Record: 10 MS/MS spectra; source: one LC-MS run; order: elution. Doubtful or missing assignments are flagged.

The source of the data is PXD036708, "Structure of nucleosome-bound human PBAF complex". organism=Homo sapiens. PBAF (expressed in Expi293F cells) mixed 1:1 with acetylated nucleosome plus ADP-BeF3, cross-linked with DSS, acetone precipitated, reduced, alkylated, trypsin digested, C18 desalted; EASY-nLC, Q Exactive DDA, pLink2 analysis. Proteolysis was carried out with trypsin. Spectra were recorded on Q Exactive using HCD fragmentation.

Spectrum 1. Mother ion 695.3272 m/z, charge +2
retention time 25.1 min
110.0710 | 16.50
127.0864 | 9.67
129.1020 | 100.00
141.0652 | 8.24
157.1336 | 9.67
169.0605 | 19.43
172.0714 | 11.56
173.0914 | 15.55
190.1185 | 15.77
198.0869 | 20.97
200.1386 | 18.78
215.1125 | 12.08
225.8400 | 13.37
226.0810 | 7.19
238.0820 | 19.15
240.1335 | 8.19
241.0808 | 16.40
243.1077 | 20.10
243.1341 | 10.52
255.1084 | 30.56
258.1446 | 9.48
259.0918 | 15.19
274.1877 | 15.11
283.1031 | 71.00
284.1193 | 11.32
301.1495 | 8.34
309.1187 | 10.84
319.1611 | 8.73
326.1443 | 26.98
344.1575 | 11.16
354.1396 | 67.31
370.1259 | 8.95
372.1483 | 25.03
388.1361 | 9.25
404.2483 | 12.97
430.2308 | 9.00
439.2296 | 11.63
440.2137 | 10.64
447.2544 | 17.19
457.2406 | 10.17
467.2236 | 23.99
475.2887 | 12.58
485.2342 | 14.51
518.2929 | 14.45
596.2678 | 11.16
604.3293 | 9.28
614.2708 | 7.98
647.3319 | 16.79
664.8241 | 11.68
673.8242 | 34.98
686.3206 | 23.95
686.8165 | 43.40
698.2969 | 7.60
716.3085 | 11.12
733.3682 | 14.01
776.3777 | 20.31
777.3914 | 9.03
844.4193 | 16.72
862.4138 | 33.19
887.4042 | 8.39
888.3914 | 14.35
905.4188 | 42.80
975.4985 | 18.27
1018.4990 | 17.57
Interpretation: no confident match

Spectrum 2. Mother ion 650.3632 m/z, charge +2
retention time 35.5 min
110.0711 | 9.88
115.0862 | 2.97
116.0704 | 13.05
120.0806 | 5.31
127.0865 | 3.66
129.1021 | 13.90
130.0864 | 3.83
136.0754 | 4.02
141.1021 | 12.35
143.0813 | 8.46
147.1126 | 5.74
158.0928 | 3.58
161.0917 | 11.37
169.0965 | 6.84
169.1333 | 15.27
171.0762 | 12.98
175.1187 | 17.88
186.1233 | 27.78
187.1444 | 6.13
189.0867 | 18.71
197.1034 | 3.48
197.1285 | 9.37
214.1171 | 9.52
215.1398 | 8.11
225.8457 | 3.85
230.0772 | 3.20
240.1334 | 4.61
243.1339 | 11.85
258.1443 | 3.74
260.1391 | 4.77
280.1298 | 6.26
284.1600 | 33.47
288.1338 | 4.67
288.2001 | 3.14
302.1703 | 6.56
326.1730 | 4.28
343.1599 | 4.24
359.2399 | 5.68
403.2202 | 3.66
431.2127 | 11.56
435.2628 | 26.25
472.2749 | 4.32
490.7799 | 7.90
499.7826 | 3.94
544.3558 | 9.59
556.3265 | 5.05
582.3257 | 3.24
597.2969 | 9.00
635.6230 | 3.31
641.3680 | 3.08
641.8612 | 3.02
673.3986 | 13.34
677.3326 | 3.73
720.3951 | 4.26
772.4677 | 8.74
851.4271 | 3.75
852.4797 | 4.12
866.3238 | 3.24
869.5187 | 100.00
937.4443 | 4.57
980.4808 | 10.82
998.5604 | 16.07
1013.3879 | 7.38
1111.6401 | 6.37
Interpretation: STLEPVEK[Carbamidomethyl]ALR
Probability correct: 0.75
Labelled peaks: 175.1187 y1+ +R, 288.2001 y2+ +L, 359.2399 y3+ +A, 544.3558 y4+ +K[Carbamidomethyl], 673.3986 y5+ +E, 772.4677 y6+ +V, 869.5187 y7+ +P, 435.2628 y7++, 998.5604 y8+ +E, 499.7826 y8++, 1111.6401 y9+ +L, 556.3265 y9++, 189.0867 b2+ +ST, 302.1703 b3+ +L, 431.2127 b4+ +E, 158.0928 y1-NH3+, 490.7799 y8-H2O++, 171.0762 b2-H2O+, 284.1600 b3-H2O+, 161.0917 a2+, 403.2202 a4+, 169.1333 internal PV-CO, 187.1444 internal TL-CO, 197.1285 internal PV, 215.1398 internal TL, 243.1339 internal LE, 326.1730 internal EPV, 582.3257 internal PVEK[Carbamidomethyl]A

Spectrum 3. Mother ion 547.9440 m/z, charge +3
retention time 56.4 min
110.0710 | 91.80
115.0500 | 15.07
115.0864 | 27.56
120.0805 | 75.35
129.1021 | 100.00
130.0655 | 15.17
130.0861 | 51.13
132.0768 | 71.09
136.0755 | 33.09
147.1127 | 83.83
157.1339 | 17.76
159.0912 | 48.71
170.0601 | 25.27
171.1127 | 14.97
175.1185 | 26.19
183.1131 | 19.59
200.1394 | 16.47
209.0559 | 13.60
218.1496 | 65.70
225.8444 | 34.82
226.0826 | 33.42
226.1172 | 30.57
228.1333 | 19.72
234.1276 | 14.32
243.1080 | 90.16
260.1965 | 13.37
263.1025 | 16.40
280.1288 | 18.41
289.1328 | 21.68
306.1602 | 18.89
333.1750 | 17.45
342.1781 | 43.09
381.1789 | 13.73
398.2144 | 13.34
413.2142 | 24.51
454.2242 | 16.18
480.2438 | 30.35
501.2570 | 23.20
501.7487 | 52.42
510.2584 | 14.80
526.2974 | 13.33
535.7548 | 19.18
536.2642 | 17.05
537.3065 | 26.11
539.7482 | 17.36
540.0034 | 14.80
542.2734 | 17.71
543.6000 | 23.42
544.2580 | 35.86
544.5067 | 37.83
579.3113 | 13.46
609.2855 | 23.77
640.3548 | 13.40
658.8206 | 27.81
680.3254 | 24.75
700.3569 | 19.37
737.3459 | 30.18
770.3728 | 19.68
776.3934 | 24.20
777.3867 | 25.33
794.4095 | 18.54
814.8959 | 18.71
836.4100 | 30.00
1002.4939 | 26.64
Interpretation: no confident match

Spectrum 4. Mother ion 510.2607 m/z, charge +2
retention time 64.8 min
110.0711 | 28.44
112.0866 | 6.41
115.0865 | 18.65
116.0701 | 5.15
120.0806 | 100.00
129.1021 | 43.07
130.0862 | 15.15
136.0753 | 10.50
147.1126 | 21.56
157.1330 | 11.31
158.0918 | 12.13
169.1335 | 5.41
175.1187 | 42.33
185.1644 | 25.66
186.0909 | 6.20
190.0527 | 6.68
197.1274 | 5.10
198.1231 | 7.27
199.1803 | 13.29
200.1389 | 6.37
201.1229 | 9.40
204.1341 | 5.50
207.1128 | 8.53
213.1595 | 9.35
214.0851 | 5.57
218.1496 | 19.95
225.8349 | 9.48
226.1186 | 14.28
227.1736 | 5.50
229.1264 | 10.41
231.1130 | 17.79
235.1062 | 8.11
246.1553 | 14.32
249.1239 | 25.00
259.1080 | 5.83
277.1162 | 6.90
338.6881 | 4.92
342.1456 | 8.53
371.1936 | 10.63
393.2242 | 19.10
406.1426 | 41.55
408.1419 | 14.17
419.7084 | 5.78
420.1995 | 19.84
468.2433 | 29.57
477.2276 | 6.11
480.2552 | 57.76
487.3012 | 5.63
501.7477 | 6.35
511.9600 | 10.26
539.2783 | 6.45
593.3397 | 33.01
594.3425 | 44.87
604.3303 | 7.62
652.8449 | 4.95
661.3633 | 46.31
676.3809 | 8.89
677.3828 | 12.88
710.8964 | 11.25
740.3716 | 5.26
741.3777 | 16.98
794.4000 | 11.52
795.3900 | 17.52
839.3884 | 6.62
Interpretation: PQNTVFDAK
Probability correct: 0.35
Labelled peaks: 147.1126 y1+ +K, 218.1496 y2+ +A, 794.4000 y7+, 226.1186 b2+ +PQ, 129.1021 y1-H2O+, 130.0862 y1-NH3+, 200.1389 y2-H2O+, 201.1229 y2-NH3+, 198.1231 a2+, 501.7477 precursor-NH3++, 120.0806 immonium F

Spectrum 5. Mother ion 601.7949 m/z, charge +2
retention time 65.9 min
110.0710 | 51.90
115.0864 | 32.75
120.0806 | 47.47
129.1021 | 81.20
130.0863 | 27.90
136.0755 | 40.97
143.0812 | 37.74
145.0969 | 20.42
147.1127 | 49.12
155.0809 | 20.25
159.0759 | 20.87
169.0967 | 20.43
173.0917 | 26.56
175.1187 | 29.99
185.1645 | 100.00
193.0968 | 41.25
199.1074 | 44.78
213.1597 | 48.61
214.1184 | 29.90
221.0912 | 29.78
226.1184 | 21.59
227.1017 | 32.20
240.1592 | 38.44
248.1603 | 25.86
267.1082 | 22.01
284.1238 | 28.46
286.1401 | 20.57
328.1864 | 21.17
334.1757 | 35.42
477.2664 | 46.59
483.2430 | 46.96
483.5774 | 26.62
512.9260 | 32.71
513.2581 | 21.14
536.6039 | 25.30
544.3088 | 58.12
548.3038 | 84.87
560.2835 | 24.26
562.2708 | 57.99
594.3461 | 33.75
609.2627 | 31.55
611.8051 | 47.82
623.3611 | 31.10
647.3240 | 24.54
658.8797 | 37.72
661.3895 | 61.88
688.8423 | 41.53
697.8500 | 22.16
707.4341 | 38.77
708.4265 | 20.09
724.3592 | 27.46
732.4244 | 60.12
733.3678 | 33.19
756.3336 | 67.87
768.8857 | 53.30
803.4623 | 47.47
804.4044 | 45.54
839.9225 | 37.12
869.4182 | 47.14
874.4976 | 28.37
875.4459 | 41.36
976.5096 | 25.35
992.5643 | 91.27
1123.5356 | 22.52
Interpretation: GYILFSSEMR
Probability correct: 0.85
Modified residues: none; Elemental formula: C54H83N13O16S; Cleavages seen: 5 of 9; Protein match: Protein polybromo-1 (PBRM1, Q86U86)
Labelled peaks: 175.1187 y1+ +R, 609.2627 y5+, 756.3336 y6+ +F, 869.4182 y7+ +L, 221.0912 b2+ +GY, 334.1757 b3+ +I, 483.2430 y8-NH3++, 193.0968 a2+, 120.0806 immonium F, 136.0755 immonium Y

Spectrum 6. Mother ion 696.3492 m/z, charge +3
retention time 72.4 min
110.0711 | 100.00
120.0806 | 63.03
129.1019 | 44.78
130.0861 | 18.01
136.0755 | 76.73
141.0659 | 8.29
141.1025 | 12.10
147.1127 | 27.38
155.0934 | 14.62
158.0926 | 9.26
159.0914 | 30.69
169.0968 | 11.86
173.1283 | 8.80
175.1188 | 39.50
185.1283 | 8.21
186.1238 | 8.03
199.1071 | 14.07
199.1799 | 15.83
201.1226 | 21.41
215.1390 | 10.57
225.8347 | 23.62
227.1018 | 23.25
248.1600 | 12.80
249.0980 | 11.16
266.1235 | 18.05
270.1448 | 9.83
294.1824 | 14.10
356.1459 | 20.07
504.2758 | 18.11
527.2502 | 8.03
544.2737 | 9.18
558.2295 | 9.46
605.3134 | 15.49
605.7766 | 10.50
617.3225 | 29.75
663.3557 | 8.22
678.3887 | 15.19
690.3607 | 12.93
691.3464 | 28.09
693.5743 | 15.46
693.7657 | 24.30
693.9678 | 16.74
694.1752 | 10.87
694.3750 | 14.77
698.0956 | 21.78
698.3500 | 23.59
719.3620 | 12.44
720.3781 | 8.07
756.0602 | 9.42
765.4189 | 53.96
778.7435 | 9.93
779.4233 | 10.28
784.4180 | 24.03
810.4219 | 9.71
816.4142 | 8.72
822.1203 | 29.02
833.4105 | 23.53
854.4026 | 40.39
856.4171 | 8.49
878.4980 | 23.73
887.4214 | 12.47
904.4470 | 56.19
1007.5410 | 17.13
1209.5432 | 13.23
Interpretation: GETK[Carbamidomethyl]AFYPEEISSMVLTK
Probability correct: 0.35
Other possibilities: [Carbamidomethyl]-GETKAFYPEEISSMVLTK (prob. 0.30); GE[Carbamidomethyl]TKAFYPEEISSMVLTK (prob. 0.05)
Labelled peaks for the first candidate: 147.1127 y1+ +K, 248.1600 y2+ +T, 678.3887 y6+, 765.4189 y7+ +S, 878.4980 y8+ +I, 1007.5410 y9+ +E, 504.2758 y9++, 617.3225 y11++ +PE, 544.2737 b5+, 691.3464 b6+ +F, 854.4026 b7+ +Y, 1209.5432 b10+ +PEE, 129.1019 y1-H2O+, 130.0861 y1-NH3+, 527.2502 b5-NH3+, 356.1459 internal PEE, 120.0806 immonium F, 136.0755 immonium Y

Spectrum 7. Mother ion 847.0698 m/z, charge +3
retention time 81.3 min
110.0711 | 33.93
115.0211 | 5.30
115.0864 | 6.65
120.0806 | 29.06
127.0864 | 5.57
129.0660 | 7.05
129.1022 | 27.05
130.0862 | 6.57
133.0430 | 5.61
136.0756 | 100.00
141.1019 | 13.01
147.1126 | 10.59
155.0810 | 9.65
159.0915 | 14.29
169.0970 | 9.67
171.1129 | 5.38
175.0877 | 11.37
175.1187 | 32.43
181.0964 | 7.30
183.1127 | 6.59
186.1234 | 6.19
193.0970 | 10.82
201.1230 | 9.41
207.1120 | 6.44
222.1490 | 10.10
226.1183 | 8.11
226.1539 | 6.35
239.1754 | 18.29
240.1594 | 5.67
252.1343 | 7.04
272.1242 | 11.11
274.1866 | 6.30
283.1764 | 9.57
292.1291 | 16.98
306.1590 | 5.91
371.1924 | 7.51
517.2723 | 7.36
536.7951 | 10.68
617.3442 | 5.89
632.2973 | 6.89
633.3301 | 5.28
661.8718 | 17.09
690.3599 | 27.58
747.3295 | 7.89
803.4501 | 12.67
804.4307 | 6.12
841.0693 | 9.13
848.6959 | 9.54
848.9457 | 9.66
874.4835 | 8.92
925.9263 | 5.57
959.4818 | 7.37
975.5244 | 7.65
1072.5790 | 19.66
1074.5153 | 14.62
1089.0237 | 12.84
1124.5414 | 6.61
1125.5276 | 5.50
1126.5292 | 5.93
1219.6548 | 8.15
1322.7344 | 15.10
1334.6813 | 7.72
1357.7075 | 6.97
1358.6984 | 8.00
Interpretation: AGYAGEDC[Carbamidomethyl]PK[Carbamidomethyl]VDFPTAIGMVVER
Probability correct: 0.50
Other possibilities: AGYAGE[Carbamidomethyl]DC[Carbamidomethyl]PKVDFPTAIGMVVER (prob. 0.10); AGYAGED[Carbamidomethyl]C[Carbamidomethyl]PKVDFPTAIGMVVER (prob. 0.10)
Labelled peaks for the first candidate: 175.1187 y1+ +R, 690.3599 y6+, 803.4501 y7+ +I, 874.4835 y8+ +A, 975.5244 y9+ +T, 1072.5790 y10+ +P, 536.7951 y10++, 1219.6548 y11+ +F, 1334.6813 y12+ +D, 1089.0237 y19++, 1124.5414 y20++ +A, 129.0660 b2+ +AG, 292.1291 b3+ +Y, 841.0693 precursor-H2O+++, 171.1129 internal IG, 283.1764 internal PK[Carbamidomethyl], 120.0806 immonium F, 133.0430 immonium C(cam), 136.0756 immonium Y

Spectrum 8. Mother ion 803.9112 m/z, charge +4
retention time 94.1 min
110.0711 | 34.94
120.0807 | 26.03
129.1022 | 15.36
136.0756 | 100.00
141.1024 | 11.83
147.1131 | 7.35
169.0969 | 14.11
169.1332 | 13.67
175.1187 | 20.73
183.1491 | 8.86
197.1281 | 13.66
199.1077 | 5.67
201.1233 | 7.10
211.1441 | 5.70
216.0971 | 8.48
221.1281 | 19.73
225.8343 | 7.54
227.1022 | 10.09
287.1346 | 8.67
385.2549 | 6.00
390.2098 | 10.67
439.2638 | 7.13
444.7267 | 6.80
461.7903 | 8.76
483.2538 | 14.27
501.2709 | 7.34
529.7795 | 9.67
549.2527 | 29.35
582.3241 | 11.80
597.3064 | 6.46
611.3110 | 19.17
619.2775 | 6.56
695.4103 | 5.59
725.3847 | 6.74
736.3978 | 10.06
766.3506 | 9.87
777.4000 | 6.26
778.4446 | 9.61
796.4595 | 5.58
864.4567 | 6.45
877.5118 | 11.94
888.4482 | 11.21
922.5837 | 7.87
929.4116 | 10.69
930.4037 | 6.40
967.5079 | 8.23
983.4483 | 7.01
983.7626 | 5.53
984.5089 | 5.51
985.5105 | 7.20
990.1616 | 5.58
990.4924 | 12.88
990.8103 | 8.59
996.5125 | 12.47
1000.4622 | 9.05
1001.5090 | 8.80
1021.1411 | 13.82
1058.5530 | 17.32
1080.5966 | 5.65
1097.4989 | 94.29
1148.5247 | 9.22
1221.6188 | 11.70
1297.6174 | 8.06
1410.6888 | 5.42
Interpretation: M[Oxidation]KEIAEAYLGGKVHSAVITVPAYFNDSQR as its M+2 isotope
Probability correct: 0.90
Modified residues: oxidation on M1; Elemental formula: C143H224N38O44S; Cleavages seen: 8 of 28; Protein match: Heat shock-related 70 kDa protein 2 (HSPA2, P54652)
Labelled peaks: 175.1187 y1+ +R, 390.2098 y3+ +SQ, 619.2775 y5+ +ND, 766.3506 y6+ +F, 929.4116 y7+ +Y, 1097.4989 y9+ +PA, 549.2527 y9++, 1297.6174 y11+ +TV, 1410.6888 y12+ +I, 725.3847 b7-CH4SO+, 888.4482 b8-CH4SO+, 1058.5530 b10-CH4SO+, 141.1024 internal PA-CO, 169.0969 internal PA, 169.1332 internal VP-CO, 197.1281 internal VP, 201.1233 internal TV, 216.0971 internal SQ, 110.0711 immonium H, 120.0807 immonium F, 136.0756 immonium Y

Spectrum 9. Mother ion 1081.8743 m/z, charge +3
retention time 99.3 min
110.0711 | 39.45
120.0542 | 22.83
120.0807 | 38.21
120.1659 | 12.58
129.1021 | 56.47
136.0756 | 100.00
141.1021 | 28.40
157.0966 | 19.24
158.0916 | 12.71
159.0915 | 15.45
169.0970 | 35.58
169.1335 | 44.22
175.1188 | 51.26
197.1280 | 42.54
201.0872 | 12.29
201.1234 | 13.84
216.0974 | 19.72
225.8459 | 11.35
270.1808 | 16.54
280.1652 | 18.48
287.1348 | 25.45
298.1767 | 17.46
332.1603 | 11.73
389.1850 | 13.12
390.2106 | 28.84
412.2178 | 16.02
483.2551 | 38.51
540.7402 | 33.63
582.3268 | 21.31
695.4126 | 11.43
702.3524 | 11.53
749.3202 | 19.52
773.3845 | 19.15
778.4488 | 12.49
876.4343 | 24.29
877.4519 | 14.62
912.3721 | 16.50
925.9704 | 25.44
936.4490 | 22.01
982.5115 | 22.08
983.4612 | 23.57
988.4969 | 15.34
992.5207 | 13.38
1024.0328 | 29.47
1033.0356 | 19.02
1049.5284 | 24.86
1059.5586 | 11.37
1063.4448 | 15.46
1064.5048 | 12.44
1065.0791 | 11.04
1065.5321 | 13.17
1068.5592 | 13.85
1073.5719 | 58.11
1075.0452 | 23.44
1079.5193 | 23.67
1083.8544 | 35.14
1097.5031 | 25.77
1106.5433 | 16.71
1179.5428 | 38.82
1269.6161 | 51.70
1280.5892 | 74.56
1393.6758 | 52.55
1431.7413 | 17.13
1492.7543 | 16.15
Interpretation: MKEIAEAYLGYPVTNAVITVPAYFN[Ammonia-loss]DSQR
Probability correct: 0.70
Labelled peaks: 175.1188 y1+ +R, 390.2106 y3+ +SQ, 749.3202 y6+ +FN[Ammonia-loss]D, 540.7402 y9++ +PAY, 1179.5428 y10+ +V, 1280.5892 y11+ +T, 1393.6758 y12+ +I, 1492.7543 y13+ +V, 389.1850 b3+ +MKE, 702.3524 b6+ +IAE, 773.3845 b7+ +A, 936.4490 b8+ +Y, 1049.5284 b9+ +L, 1106.5433 b10+ +G, 1269.6161 b11+ +Y, 876.4343 b16++, 925.9704 b17++ +V, 982.5115 b18++ +I, 1033.0356 b19++ +T, 158.0916 y1-NH3+, 1063.4448 y9-NH3+, 1024.0328 b19-H2O++, 1073.5719 b20-H2O++, 141.1021 internal PA-CO, 169.0970 internal PA, 169.1335 internal PV-CO, 197.1280 internal PV, 201.0872 internal AE, 201.1234 internal VT, 216.0974 internal TN, 280.1652 internal PVT-H2O, 287.1348 internal TNA, 298.1767 internal PVT, 332.1603 internal PAY, 412.2178 internal PVTN, 483.2551 internal PVTNA, 582.3268 internal PVTNAV, 120.0807 immonium F, 136.0756 immonium Y

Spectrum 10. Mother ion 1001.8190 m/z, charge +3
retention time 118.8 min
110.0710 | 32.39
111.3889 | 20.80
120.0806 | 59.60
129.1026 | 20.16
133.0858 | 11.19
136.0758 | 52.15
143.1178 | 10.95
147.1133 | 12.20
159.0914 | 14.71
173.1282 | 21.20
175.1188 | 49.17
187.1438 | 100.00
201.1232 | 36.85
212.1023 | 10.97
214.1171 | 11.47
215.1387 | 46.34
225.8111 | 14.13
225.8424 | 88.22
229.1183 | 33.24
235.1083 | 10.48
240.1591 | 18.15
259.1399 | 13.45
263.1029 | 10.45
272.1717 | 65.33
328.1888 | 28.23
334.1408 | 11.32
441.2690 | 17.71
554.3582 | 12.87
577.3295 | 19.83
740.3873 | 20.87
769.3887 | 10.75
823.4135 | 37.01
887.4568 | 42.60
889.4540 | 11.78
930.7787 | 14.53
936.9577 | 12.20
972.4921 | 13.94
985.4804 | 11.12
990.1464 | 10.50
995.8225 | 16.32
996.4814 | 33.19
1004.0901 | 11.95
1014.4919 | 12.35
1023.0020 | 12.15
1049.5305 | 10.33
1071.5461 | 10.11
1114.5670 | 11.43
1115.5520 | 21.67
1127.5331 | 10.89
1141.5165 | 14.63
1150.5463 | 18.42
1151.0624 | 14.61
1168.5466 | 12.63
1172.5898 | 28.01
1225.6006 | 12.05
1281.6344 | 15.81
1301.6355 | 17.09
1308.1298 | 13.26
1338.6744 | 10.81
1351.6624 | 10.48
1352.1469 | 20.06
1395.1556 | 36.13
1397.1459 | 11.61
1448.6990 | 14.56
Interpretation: TLSSSTQASLEIDSLFEGIDFYTSITR with a sodium ion in place of a proton (+21.982 Da) (unlocalised)
Probability correct: 0.90
Protein match: Heat shock 70 kDa protein 1A (HSPA1A, P0DMV8)
Labelled peaks: 175.1188 y1+ +R, 577.3295 y5+, 740.3873 y6+ +Y, 887.4568 y7+ +F, 1115.5520 y9+ +ID, 1172.5898 y10+ +G, 1301.6355 y11+ +E, 1448.6990 y12+ +F, 1014.4919 y17++, 1308.1298 y23++, 1351.6624 y24++ +S, 1395.1556 y25++ +S, 215.1387 b2+ +TL, 1127.5331 b11+, 259.1399 y2-NH3+, 187.1438 a2+, 995.8225 precursor-H2O+++, 173.1282 internal LS-CO, 201.1232 internal LS, 229.1183 internal ID, 235.1083 internal DF-CO, 263.1029 internal DF, 334.1408 internal FEG, 120.0806 immonium F, 136.0758 immonium Y